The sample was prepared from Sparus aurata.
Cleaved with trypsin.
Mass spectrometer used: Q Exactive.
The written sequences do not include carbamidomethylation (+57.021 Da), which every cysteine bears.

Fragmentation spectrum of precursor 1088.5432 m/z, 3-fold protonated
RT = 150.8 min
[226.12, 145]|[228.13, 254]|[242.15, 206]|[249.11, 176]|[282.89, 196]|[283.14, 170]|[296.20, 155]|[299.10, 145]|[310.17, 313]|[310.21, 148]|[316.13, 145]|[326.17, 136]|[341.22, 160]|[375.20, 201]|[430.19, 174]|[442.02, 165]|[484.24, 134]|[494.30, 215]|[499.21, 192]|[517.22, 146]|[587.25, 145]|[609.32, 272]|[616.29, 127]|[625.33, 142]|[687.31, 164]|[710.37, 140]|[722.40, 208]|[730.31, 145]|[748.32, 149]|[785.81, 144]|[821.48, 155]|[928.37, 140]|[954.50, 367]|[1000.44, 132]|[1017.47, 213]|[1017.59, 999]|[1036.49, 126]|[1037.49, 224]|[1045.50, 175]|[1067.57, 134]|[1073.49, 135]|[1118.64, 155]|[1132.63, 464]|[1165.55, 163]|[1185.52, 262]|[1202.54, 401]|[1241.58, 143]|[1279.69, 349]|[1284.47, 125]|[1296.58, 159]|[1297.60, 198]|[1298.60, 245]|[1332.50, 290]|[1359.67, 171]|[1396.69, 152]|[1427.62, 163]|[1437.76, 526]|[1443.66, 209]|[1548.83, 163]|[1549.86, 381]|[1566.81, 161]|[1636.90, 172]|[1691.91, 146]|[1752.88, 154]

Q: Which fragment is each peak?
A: 310.17 y2 +YK; 494.30 y4 +AI; 609.32 y5 +D; 722.40 y6 +I; 821.48 y7 +V; 1017.59 y9 +PV; 1132.63 y10 +D; 1279.69 y11 +F; 1437.76 y13 +GT; 1566.81 y14 +E; 1752.88 y15 +W; 430.19 b4; 517.22 b5 +S; 616.29 b6 +V; 1017.47 b9 +TNW; 1202.54 b11 +NA; 499.21 b5-H2O; 1000.44 b9-NH3; 1185.52 b11-NH3; 283.14 NAP internal; 296.20 PVV internal; 310.21 PLV internal; 316.13 WE internal; 625.33 PLVWE internal

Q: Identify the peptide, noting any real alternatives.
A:
  TDVNSVTNWNAPLVWEGTFDPVVIDAIYK	0.99